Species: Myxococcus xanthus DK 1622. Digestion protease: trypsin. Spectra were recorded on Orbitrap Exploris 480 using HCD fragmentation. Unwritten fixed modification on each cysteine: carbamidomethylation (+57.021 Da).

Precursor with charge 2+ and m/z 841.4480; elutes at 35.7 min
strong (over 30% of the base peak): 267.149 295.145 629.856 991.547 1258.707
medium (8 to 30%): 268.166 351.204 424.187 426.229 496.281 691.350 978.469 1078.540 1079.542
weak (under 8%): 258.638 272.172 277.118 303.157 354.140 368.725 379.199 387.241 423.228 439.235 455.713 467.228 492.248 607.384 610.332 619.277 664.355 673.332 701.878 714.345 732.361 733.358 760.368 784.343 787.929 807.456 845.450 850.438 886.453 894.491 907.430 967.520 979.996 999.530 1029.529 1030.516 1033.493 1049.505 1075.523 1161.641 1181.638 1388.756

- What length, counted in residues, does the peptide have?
  It contains 15 residues.

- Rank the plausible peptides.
  * FFEPGLPSAEAYLLK	high, 99%

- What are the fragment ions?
  a(2): 267.149
PGL internal: 268.166
FE internal: 277.118
b(2): 295.145
b(3): 424.187
y(8)-NH3^2: 439.235
y(9)^2: 496.281
y(5): 607.384
PSAEAY internal: 619.277
y(12)^2: 629.856
b(6)-H2O: 673.332
b(6): 691.350
y(7): 807.456
y(8): 894.491
y(9): 991.547
b(10): 1075.523
y(11): 1161.641
y(12): 1258.707